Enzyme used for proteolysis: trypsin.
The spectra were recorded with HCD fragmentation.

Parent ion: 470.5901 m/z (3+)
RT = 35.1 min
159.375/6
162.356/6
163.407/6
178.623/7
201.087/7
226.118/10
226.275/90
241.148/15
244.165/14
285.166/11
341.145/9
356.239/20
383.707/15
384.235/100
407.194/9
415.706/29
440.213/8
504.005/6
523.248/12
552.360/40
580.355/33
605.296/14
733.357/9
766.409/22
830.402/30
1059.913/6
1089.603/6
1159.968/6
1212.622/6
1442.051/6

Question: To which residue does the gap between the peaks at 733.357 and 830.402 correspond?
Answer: That is a gap of 97.045, so it matches proline (P) (residue mass 97.053).

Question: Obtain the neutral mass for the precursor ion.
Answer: 1408.748 Da; that is (m/z − 1.00728) times 3.

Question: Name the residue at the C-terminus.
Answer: Lysine, i.e. K.

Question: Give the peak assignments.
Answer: 244.165 (y2 +PK); 605.296 (y5 +DVM[+15.9949]); 733.357 (y6 +Q); 830.402 (y7 +P); 415.706 (y7^2); 285.166 (b2 +RQ); 384.235 (b3 +V); 241.148 (b4^2 +P); 580.355 (b5 +V); 766.409 (y7-CH4SO); 383.707 (y7-CH4SO^2); 407.194 (y7-NH3^2); 356.239 (a3); 552.360 (a5); 226.118 (int PQ); 341.145 (int PQD); 440.213 (int VPQD)

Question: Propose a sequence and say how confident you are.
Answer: RQVPVPQDVM[+15.9949]PK [very high]

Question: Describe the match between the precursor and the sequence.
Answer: Expected m/z 470.5905; deviation -0.8 ppm.